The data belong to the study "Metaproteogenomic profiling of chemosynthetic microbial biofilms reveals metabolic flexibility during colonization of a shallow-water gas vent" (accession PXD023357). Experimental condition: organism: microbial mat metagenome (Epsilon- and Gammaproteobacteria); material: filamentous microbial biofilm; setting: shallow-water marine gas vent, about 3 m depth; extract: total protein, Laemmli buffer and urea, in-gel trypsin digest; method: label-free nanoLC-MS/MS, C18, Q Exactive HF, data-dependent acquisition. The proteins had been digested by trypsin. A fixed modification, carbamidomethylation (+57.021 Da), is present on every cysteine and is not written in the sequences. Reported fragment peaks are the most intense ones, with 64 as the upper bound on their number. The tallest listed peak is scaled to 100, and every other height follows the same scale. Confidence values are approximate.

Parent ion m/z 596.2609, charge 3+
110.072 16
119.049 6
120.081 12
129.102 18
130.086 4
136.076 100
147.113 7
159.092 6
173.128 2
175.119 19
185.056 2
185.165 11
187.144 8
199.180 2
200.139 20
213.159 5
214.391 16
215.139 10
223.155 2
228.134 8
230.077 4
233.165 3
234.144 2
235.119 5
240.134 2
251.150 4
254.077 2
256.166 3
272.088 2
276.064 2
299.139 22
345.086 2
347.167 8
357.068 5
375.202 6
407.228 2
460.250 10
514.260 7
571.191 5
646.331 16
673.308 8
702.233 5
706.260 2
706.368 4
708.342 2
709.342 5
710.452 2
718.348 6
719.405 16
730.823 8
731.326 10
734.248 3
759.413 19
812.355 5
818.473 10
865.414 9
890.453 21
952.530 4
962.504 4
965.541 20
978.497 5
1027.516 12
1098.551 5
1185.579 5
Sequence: YYDCSAHMLWIGDR 99%
Calculated monoisotopic mass: 1785.7603 Da; Precursor mass error: +0.3 ppm; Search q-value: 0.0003; Measured neutral mass: 1785.761 Da
Peaks accounted for:
110.072 16 imm(H)
119.049 6 ?
120.081 12 ?
129.102 18 ?
130.086 4 ?
136.076 100 imm(Y)
147.113 7 ?
159.092 6 imm(W)
173.128 2 ?
175.119 19 y1
185.056 2 ?
185.165 11 ?
187.144 8 ?
199.180 2 ?
200.139 20 ?
213.159 5 ?
214.391 16 ?
215.139 10 ?
223.155 2 ?
228.134 8 ?
230.077 4 ?
233.165 3 ?
234.144 2 ?
235.119 5 ?
240.134 2 ?
251.150 4 ?
254.077 2 ?
256.166 3 ?
272.088 2 ?
276.064 2 int DC
299.139 22 a2
345.086 2 ?
347.167 8 y3
357.068 5 ?
375.202 6 ?
407.228 2 ?
460.250 10 y4
514.260 7 y8^2
571.191 5 ?
646.331 16 y5
673.308 8 y11^2
702.233 5 ?
706.260 2 ?
706.368 4 ?
708.342 2 ?
709.342 5 ?
710.452 2 ?
718.348 6 ?
719.405 16 ?
730.823 8 y12^2
731.326 10 y12^2+i
734.248 3 ?
759.413 19 y6
812.355 5 y13^2
818.473 10 ?
865.414 9 ?
890.453 21 y7
952.530 4 ?
962.504 4 ?
965.541 20 ?
978.497 5 ?
1027.516 12 y8
1098.551 5 y9
1185.579 5 y10